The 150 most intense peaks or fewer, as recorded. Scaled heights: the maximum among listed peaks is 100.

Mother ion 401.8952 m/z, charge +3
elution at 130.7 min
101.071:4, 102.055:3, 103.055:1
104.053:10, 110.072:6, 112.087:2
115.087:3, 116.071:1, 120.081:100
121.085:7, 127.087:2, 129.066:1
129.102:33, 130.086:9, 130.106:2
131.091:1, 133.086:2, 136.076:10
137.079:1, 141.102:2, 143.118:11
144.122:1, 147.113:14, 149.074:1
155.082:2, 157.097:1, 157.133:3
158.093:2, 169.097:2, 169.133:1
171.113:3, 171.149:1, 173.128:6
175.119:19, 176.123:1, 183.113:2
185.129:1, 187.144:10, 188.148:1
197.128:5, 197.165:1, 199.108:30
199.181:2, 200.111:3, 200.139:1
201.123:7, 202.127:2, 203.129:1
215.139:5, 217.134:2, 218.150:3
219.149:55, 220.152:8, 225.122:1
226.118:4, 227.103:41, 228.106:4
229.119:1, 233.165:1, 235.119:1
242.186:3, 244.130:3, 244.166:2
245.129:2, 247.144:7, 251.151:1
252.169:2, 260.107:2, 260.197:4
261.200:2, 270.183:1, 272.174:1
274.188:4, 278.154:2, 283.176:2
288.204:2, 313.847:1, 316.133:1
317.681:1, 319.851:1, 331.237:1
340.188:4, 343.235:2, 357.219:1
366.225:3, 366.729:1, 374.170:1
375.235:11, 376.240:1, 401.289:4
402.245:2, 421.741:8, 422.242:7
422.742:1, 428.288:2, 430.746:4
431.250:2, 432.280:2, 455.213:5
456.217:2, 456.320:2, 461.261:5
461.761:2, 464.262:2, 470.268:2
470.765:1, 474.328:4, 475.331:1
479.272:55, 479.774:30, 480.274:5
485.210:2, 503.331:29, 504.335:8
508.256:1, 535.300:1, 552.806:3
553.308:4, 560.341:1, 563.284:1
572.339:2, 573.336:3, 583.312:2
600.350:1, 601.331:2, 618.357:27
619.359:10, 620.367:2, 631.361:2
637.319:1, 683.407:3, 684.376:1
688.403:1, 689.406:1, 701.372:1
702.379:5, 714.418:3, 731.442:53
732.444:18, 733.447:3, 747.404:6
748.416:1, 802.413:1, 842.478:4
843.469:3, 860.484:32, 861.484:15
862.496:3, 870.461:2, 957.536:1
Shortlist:
- VFPEIDKTVR [0.99]
Modifications: none; Matched intensity: 72%; Bond coverage: 9 of 9
Matched peaks: 102.055 [Imm-E]; 112.087 [Imm-R-17]; 120.081 [Imm-F]; 121.085 [Imm-F iso1]; 158.093 [y1-17]; 173.128 [int TV-28]; 175.119 [y1]; 176.123 [y1 iso1]; 183.113 [int TV-18]; 199.108 [int PE-28]; 200.111 [int PE-28 iso1]; 201.123 [int TV]; 202.127 [int TV iso1]; 217.134 [int FP-28]; 219.149 [a2]; 220.152 [a2 iso1]; 227.103 [int PE]; 228.106 [int PE iso1]; 229.119 [int ID]; 244.130 [int DK]; 245.129 [int FP]; 247.144 [b2]; 252.169 [y4(2+)]; 274.188 [y2]; 319.851 [y8(3+)]; 340.188 [int PEI]; 366.225 [y6(2+)]; 366.729 [y6(2+) iso1]; 374.170 [int FPE]; 375.235 [y3]; 376.240 [y3 iso1]; 421.741 [y7-18(2+)]; 422.242 [y7-18(2+) iso1]; 422.742 [y7-18(2+) iso2]; 430.746 [y7(2+)]; 431.250 [y7(2+) iso1]; 455.213 [int PEID]; 456.217 [int PEID iso1]; 470.268 [y8-18(2+)]; 479.272 [y8(2+)]; 479.774 [y8(2+) iso1]; 480.274 [y8(2+) iso2]; 503.331 [y4]; 504.335 [y4 iso1]; 552.806 [y9(2+)]; 553.308 [y9(2+) iso1]; 583.312 [int PEIDK]; 600.350 [y5-18]; 601.331 [y5-17]; 618.357 [y5]; 619.359 [y5 iso1]; 620.367 [y5 iso2]; 714.418 [y6-17]; 731.442 [y6]; 732.444 [y6 iso1]; 733.447 [y6 iso2]; 842.478 [y7-18]; 860.484 [y7]; 861.484 [y7 iso1]; 957.536 [y8]

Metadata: The sample is from Homo sapiens. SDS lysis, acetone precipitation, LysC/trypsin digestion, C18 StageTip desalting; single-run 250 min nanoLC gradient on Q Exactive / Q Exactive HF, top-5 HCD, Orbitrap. Sample conditions: material: cell line; strain: PEO1. Enzyme: trypsin. Fragmented by HCD.